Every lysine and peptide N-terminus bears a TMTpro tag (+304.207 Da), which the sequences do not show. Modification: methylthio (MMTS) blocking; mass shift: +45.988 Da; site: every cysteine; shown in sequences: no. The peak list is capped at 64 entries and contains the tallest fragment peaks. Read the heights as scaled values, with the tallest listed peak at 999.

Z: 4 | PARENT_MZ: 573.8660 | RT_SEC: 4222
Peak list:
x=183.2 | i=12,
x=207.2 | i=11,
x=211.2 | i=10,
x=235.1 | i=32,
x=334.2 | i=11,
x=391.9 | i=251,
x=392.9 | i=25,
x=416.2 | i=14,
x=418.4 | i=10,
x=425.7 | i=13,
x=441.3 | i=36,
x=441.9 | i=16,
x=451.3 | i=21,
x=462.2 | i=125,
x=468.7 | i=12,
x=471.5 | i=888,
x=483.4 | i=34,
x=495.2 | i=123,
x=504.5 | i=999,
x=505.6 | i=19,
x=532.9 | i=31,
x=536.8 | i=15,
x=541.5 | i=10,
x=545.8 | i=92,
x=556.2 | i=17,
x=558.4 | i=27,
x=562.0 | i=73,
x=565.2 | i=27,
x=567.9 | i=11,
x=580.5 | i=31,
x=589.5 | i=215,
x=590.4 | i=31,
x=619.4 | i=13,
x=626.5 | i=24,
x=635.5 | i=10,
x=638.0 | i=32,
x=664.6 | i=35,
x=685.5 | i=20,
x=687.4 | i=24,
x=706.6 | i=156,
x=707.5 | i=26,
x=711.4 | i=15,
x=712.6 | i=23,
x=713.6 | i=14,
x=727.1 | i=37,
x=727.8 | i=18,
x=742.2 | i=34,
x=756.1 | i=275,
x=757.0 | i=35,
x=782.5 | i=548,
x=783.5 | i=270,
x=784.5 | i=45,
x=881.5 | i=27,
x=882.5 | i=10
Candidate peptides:
1. VKEVLPHVPLGVIQR (confidence 0.99)
PTMs: only the fixed ones; Elemental formula: C94[13C]14H184N24[15N]4O25; Explained intensity: 78%; Cleavages seen: 7 of 14; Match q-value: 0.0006; Measured neutral mass: 2291.435 Da; Order not fixed by the main ion series: V1-E3, L10-R15
Peak identities: 391.9 = y(7)^2, 441.3 = y(8)^2, 471.5 = b(7)^3, 483.4 = b(3)^2, 504.5 = b(8)^3, 532.9 = b(4)^2, 558.4 = y(10)^2, 589.5 = b(5)^2, 638.0 = b(6)^2, 664.6 = y(12)^2, 685.5 = y(6), 706.6 = b(7)^2, 756.1 = b(8)^2, 782.5 = y(7), 783.5 = y(7) M+1, 881.5 = y(8), 882.5 = y(8) M+1

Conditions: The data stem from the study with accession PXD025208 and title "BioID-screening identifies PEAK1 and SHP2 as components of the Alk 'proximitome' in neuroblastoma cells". Species: Homo sapiens. Recorded for this sample: strain: neuroblastoma cell line expressing inducible ALK-BirA*; material: cells; extract: streptavidin pull-down of biotinylated proteins. Protease used: trypsin. Spectra from Orbitrap Fusion Lumos, fragmentation method CID. Low-resolution MS/MS; allow 0.5 m/z on fragment masses.